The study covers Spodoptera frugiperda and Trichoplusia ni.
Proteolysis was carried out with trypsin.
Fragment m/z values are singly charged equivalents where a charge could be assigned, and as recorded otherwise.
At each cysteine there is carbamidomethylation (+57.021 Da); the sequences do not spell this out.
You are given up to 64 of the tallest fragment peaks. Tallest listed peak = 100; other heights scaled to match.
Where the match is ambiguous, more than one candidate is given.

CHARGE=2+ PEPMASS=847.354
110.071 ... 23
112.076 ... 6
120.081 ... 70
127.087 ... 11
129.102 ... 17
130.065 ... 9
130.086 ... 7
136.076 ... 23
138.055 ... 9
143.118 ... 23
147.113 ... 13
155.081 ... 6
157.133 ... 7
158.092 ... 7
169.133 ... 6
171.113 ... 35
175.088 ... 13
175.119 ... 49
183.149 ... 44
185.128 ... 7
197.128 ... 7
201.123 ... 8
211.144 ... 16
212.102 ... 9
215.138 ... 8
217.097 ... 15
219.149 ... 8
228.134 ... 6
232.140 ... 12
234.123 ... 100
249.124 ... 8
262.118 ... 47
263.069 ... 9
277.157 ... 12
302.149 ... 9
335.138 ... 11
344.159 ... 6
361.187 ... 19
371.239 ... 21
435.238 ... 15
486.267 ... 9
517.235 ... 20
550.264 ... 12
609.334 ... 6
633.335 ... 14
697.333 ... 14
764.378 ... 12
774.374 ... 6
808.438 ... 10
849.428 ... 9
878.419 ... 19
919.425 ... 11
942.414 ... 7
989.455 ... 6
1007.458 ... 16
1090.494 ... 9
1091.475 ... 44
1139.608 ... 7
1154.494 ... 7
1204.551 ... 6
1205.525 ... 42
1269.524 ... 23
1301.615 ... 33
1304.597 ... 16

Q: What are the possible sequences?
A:
1. NFVDM[Oxidation]ENMFDLM[Oxidation]R (confidence 0.98)

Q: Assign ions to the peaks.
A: 175.119: y1; 435.238: y3; 550.264: y4; 697.333: y5; 942.414: y7; 262.118: b2; 361.187: b3; 158.092: y1-17; 371.239: y3-64; 486.267: y4-64; 633.335: y5-64; 764.378: y6-64; 878.419: y7-64; 1007.458: y8-64; 1154.494: y9-64; 1269.524: y10-64; 344.159: b3-17; 234.123: a2; 120.081: imm(F)

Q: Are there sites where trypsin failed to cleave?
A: Missed cleavages: none.

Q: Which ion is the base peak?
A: The ion a2 gives the peak at m/z 234.123; it corresponds to the first 2 residues (NF), charge 1+, minus CO.

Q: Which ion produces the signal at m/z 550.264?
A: The peak at m/z 550.264 is assigned to y4, which represents the last 4 residues (DLMR), charge 1+.